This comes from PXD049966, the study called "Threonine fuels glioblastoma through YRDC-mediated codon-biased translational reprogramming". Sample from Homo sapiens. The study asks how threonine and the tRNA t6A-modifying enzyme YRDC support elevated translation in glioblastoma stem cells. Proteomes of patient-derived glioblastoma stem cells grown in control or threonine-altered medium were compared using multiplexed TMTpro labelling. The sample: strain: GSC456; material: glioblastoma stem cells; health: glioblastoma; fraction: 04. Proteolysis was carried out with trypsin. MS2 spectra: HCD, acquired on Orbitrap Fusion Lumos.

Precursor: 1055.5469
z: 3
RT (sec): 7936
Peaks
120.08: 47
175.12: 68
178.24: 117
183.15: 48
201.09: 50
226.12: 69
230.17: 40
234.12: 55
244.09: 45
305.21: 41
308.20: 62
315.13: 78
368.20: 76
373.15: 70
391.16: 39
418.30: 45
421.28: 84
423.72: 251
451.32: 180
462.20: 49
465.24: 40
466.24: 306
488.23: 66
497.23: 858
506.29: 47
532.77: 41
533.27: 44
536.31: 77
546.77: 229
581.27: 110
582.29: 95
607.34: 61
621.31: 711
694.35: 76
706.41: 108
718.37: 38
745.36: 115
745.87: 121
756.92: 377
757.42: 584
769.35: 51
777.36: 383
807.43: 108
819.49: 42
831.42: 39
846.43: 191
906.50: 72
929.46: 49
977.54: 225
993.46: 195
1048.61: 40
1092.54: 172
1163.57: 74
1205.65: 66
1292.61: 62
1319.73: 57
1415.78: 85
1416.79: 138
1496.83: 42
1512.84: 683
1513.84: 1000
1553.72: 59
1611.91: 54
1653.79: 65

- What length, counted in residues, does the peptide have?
  Length: 25 residues.

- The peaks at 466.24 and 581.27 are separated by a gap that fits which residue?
  The gap comes to 115.03. The residue that fits is aspartate (D), residue mass 115.03.

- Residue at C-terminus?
  Arginine (R)

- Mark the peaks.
  175.12 -> y1, 466.24 -> y3, 581.27 -> y4, 694.35 -> y5, 807.43 -> y6, 906.50 -> y7, 977.54 -> y8, 1205.65 -> y10, 1415.78 -> y12, 1512.84 -> y13, 756.92 -> y13++, 1611.91 -> y14, 506.29 -> b2, 621.31 -> b3, 718.37 -> b4, 846.43 -> b5, 993.46 -> b6, 1092.54 -> b7, 1163.57 -> b8, 1292.61 -> b9, 1553.72 -> b11, 929.46 -> b6-CH4SO, 308.20 -> PPL internal, 315.13 -> AEN internal, 373.15 -> PQM(ox) internal, 391.16 -> ENF internal, 421.28 -> PPLL internal, 462.20 -> AENF internal, 536.31 -> PPLLD internal, 607.34 -> PPLLDA internal, 120.08 -> immonium F, 305.21 -> intact tag, 757.42 -> y13++ isotope, 1416.79 -> y12 isotope, 1513.84 -> y13 isotope

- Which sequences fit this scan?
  {"(tmtpro)-SNDPQM(ox)VAENFVPPLLDAVLIDYQR": "firm, 99%"}